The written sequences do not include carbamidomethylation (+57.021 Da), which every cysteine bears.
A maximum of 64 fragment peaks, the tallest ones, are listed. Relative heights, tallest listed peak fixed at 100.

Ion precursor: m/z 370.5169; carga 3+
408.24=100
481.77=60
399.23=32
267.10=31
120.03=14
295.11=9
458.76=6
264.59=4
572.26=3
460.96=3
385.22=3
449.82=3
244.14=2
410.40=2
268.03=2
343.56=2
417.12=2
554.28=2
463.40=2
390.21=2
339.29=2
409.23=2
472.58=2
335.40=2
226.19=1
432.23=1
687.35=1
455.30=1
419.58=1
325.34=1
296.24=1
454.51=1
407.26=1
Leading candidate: FFS[+27.9949]GDRGAPK, probable, 85%; or other, unlikely, 15%
Modified residues: formylation on S3 | Monoisotopic mass: 1108.5302 Da | Share of listed intensity explained: 85% | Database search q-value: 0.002 | Order not fixed by the main ion series: G4-D5, R6-A8, P9-K10
Ion assignments: 244.14 (y_2 +PK), 264.59 (y_5^2 +RGA), 408.24 (y_8^2 +S[+27.9949]GD), 481.77 (y_9^2 +F), 295.11 (b_2 +FF), 410.40 (b_3 +S[+27.9949]), 399.23 (y_8-H2O^2), 267.10 (a_2), 120.03 (imm F)

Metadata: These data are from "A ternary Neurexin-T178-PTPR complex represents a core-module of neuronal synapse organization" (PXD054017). Species listed for the study: Mus musculus and Rattus norvegicus. Recorded for this sample: material: brain membrane fraction; treatment: affinity purification with anti-RTN4R; method: Orbitrap Elite, CID top10. Protease: trypsin. MS2 resolution: low (0.5 m/z tolerance).